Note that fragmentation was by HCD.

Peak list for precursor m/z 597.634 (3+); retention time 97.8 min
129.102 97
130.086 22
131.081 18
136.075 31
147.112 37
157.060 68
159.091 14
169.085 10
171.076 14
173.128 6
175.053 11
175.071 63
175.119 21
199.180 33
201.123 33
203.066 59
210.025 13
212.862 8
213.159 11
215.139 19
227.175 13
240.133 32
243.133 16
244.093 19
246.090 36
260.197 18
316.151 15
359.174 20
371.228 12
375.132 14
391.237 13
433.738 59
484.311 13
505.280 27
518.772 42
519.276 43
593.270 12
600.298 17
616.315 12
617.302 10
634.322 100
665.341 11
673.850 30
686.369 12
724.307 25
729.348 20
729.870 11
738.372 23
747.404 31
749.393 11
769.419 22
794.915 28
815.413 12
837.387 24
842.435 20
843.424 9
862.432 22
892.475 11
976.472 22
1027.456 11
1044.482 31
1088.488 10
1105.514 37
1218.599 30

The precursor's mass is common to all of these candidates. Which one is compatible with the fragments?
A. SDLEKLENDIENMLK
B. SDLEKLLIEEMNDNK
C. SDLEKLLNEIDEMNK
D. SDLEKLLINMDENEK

The answer is A. For the b and y ions, the match counts are 18 for A, 10 for B, 10 for C and 9 for D.

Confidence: near certain
Peak assignments: {"y1-H2O": 129.102, "y1-NH3": 130.086, "y1": 147.112, "a2": 175.071, "b2": 203.066, "LE-CO internal": 215.139, "LE internal": 243.133, "EN internal": 244.093, "NM internal": 246.090, "y2": 260.197, "b3": 316.151, "NML internal": 359.174, "LEK internal": 371.228, "ENM internal": 375.132, "y3": 391.237, "LEKL internal": 484.311, "y4": 505.280, "y5-H2O": 616.315, "y5-NH3": 617.302, "y5": 634.322, "y11-NH3^2": 665.341, "y11^2": 673.850, "b6": 686.369, "y12^2": 738.372, "y6": 747.404, "y13^2": 794.915, "b7": 815.413, "y14-H2O^2": 843.424, "y7": 862.432, "y8": 976.472, "b9-NH3": 1027.456, "b9": 1044.482, "y9-NH3": 1088.488, "y9": 1105.514, "y10": 1218.599}